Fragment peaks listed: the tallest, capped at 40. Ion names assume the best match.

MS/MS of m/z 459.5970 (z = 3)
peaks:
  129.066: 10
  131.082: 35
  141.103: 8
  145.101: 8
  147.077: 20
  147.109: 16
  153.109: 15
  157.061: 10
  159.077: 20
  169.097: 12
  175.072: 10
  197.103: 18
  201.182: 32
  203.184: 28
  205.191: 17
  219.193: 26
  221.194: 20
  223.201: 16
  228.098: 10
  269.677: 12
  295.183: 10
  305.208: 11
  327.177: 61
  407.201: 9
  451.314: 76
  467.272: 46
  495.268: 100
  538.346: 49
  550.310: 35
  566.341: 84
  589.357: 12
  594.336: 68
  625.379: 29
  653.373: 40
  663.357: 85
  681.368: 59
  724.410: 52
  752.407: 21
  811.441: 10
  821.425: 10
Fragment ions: 451.314 [y1+ +K[iTRAQ8plex]]; 538.346 [y2+ +S]; 269.677 [y2++]; 625.379 [y3+ +S]; 327.177 [b3+ +[Acetyl]-AGR]; 495.268 [b5+ +PA]; 594.336 [b6+ +V]; 681.368 [b7+ +S]; 752.407 [b8+ +A]; 407.201 [b4-NH3+]; 663.357 [b7-H2O+]; 821.425 [b9-H2O+]; 467.272 [a5+]; 566.341 [a6+]; 653.373 [a7+]; 724.410 [a8+]; 131.082 [internal SA-CO]; 141.103 [internal PA-CO]; 147.077 [internal SS-CO]; 157.061 [internal SS-H2O]; 159.077 [internal SA]; 169.097 [internal PA]; 175.072 [internal SS]
Best candidate: [Acetyl]-AGRPAVSASSK[iTRAQ8plex]
P(correct): 0.99
Precursor error: -2.5 ppm | Matched intensity: 76% | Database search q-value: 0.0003 | Source protein: Cytochrome b-c1 complex subunit 7 (LOC102183616, A0A452EHX9) | Protein's organism: Capra hircus

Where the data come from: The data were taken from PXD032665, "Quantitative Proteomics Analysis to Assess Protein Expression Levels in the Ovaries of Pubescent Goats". Sample origin: Capra hircus. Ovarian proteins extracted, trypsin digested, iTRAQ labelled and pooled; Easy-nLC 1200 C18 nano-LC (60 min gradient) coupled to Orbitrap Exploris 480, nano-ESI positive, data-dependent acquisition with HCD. Sample details: strain: Anhui white goat; material: ovary; itraq mix: prepubertal and pubertal ovaries. The sample was digested using trypsin.